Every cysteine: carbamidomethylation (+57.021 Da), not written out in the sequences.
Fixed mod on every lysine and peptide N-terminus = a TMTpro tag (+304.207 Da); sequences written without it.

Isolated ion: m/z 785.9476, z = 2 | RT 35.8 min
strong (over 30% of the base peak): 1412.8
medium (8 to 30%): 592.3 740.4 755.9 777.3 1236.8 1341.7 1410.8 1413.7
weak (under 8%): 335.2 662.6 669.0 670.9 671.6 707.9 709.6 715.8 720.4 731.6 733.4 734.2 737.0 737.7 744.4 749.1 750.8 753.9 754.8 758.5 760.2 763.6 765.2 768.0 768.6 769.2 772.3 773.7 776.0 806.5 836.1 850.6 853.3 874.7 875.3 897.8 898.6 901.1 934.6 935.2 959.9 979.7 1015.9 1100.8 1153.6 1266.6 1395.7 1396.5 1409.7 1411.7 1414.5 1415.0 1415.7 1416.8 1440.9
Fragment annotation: y2 at 335.2 | y4 at 592.3 | y6 at 1153.6 | b2 at 850.6 | b3 at 979.7 | b5 at 1236.8 | precursor-H2O++ at 777.3
Ranked matches: {"LKEQECR": "good"}
Modifications: only the fixed ones
Formula: C54[13C]14H117N15[15N]4O20S
Cleavages seen: 4 of 6
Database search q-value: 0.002
Protein's organism: Mus musculus
Measured neutral mass: 1569.881 Da

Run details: The sample under study is from Mus musculus. Sample conditions: material: retina; mixed conditions: nine mouse strains at 4, 12 and 18 months, both sexes, plus pooled carrier channel. The protein sample was treated with trypsin for digestion. Spectra were acquired by CID fragmentation; the instrument was Orbitrap Eclipse. Expect fragment mass errors of up to 0.5 m/z.